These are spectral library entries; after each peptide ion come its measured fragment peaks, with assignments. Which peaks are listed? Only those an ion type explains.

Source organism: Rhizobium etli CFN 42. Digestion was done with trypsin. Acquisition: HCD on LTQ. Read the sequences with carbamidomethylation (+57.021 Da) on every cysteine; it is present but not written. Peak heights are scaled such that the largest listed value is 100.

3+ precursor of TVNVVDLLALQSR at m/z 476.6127
158.093 4 y1-NH3
173.129 33 a2
175.119 23 y1
183.113 3 b2-H2O
201.124 20 b2
252.151 4 y4++
262.152 11 y2
313.188 8 int(VNV)
315.167 13 b3
329.183 3 int(LQS)
373.185 7 y3-NH3
386.240 4 a4
390.211 33 y3
396.225 3 b4-H2O
414.236 15 b4
428.215 9 int(NVVD)
503.295 51 y4
513.306 4 b5
574.332 100 y5
610.321 4 b6-H2O
628.331 14 b6
687.417 20 y6
723.404 9 b7-H2O
741.417 11 b7
800.501 5 y7
915.528 12 y8
1014.597 11 y9
Est. probability: 0.99

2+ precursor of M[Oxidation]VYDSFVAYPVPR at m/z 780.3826
120.081 14 immonium F
136.076 26 immonium Y
175.119 25 y1
219.117 87 a2
247.112 42 b2
255.145 9 y2-NH3
272.173 18 y2
410.175 24 b3
468.294 48 y4
525.201 9 b4
631.358 33 y5
702.395 51 y6
801.463 42 y7
948.535 28 y8
1035.565 46 y9
1150.593 69 y10
1313.656 100 y11
Est. probability: 0.99

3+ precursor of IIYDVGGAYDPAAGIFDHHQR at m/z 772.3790
120.081 9 immonium F
136.076 31 immonium Y
175.120 15 y1
199.181 88 a2
227.176 52 b2
240.135 6 int(PAA)
279.098 28 int(YD)
303.178 14 y2
378.167 13 int(YDV)
392.183 16 int(IYD)
440.238 16 y3
491.251 11 int(IYDV)
505.267 22 b4
540.771 8 y9++
577.297 38 y4
615.811 11 y11-H2O++
624.817 89 y11++
682.332 11 y12++
692.323 12 y5
763.862 16 y13++
799.379 7 y14++
827.892 15 y15++
839.393 30 y6
847.396 7 y16-H2O++
847.897 8 y16-NH3++
856.402 59 y16++
905.937 20 y17++
952.477 7 b9
963.450 16 y18++
1009.498 40 y8
1036.477 6 y19-NH3++
1044.983 25 y19++
1080.538 23 y9
1151.572 8 y10
1248.627 100 y11
1363.655 19 b14
Est. probability: 0.99

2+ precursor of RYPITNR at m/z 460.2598
112.087 9 immonium R-NH3
157.109 26 y1-H2O
158.093 13 y1-NH3
175.120 67 y1
233.129 12 int(YP-CO)
261.123 5 int(YP)
272.136 10 y2-NH3
292.178 8 a2
300.678 9 y5++
303.146 8 b2-NH3
320.172 17 b2
373.183 6 y3-NH3
390.210 6 y3
451.256 10 prec-H2O++
451.747 100 prec-NH3++
502.314 12 a4
530.310 25 b4
583.321 6 y5-NH3
600.348 62 y5
613.347 7 b5-H2O
631.359 13 b5
717.408 6 a6
728.374 6 b6-NH3
745.402 23 b6
763.412 52 y6
Est. probability: 0.99

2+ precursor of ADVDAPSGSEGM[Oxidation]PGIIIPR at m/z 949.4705
175.119 26 y1
187.072 15 b2
215.103 14 int(DV)
272.172 77 y2
286.140 15 b3
329.146 7 int(PSGS)
330.130 12 int(DVD)
385.257 39 y3
401.167 32 b4
444.210 11 a5
458.189 11 int(PSGSE)
472.205 20 b5
498.341 27 y4
681.874 21 y14-CH4SO++
704.868 10 y14-H2O++
705.373 12 y14-H2O++ 13C
713.873 59 y14++
749.390 11 y15++
765.499 100 y7
905.558 14 y9-CH4SO
912.535 5 y8
969.556 27 y9
1034.602 7 y10-CH4SO
1098.596 14 y10
1121.638 8 y11-CH4SO
1133.445 8 b12
1178.656 13 y12-CH4SO
1185.630 13 y11
1242.654 19 y12
1265.690 15 y13-CH4SO
1329.689 19 y13
1362.740 86 y14-CH4SO
1408.721 6 y14-H2O
1426.738 94 y14
Est. probability: 0.99